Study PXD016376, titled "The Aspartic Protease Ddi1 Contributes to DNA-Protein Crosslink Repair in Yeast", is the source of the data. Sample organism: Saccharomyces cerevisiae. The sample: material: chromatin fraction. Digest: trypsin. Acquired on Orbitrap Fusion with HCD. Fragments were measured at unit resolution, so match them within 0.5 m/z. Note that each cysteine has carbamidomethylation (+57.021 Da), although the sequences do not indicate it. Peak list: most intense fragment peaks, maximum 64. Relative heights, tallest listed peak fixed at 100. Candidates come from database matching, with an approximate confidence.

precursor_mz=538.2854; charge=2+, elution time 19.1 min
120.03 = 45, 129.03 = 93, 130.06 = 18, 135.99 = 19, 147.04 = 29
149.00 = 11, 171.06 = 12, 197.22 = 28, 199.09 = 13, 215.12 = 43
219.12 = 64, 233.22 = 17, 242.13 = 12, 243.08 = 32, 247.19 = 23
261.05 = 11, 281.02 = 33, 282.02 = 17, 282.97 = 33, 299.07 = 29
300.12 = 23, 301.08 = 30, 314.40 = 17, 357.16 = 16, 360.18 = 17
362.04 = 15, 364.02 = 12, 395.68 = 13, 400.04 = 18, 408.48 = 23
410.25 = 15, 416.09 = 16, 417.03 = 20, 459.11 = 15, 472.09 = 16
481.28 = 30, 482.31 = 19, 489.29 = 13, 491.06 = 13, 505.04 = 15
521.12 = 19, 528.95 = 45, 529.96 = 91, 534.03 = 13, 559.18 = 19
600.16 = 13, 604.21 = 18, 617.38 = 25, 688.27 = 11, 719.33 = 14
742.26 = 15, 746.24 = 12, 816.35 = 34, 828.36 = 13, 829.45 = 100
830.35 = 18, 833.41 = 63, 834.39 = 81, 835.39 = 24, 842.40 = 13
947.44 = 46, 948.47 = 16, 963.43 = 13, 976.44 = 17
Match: KLDDLENTK - secure, 99%
Modifications: none
Chemical formula: C45H78N12O18
Calculated mass: 1074.5557 Da
Intensity explained: 28%
Cleavages seen: 8 of 8
Protein match: Structural maintenance of chromosomes protein 1 (SMC1, P32908)
Position in protein: 766-774
Precursor neutral mass: 1074.556 Da
Order not fixed by the main ion series: none
Matched peaks:
129.03,y1-H2O
147.04,y1
242.13,b2
357.16,b3
360.18,y6(2+)
362.04,y3
472.09,b4
491.06,y4
528.95,prec-H2O(2+)
604.21,y5
719.33,y6
828.36,b7
834.39,y7
835.39,y7+i
947.44,y8
948.47,y8+i